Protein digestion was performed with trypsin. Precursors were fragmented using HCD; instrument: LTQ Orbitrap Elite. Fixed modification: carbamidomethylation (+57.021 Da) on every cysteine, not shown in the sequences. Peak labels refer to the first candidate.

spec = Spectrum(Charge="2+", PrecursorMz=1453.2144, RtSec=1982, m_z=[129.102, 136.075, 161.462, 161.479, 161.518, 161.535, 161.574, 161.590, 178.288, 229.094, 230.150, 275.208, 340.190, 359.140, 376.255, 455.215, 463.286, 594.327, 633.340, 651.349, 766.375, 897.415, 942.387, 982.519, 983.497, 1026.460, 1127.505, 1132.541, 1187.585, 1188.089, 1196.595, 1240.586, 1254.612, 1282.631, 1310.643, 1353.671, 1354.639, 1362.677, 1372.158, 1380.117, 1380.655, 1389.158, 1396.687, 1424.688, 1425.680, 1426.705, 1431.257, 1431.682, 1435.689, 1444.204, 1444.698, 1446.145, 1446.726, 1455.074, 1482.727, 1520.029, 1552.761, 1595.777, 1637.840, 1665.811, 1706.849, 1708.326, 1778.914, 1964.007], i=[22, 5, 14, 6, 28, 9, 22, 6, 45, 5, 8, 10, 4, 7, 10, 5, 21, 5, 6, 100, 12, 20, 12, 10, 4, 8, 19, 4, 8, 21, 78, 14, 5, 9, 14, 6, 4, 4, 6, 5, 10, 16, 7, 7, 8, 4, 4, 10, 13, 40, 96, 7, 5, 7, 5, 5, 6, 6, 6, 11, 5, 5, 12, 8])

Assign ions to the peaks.
  129.102 y1-H2O+
  229.094 b3+
  230.150 internal-TK
  275.208 y2+
  376.255 y3+
  463.286 y4+
  594.327 y5+
  633.340 y6-H2O+
  651.349 y6+
  766.375 y7+
  897.415 y8+
  942.387 b12+
  982.519 y17++
  1026.460 y9+
  1127.505 y10+
  1187.585 y23-H2O++
  1188.089 y23-NH3++
  1196.595 y23++
  1240.586 y11+
  1282.631 y25++
  1310.643 b15+
  1353.671 y12+
  1396.687 a16+
  1424.688 b16+
  1425.680 b16+ M+1
  1444.204 p-H2O++
  1444.698 p-NH3++
  1552.761 b17+
  1595.777 y14+
  1637.840 a18+
  1665.811 b18+
  1778.914 b19+
  1964.007 y17+

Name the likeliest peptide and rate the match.
GGNIGDGGGAADRVINQILTEMDGMSTKK
Probability correct: 99%
Close rivals: none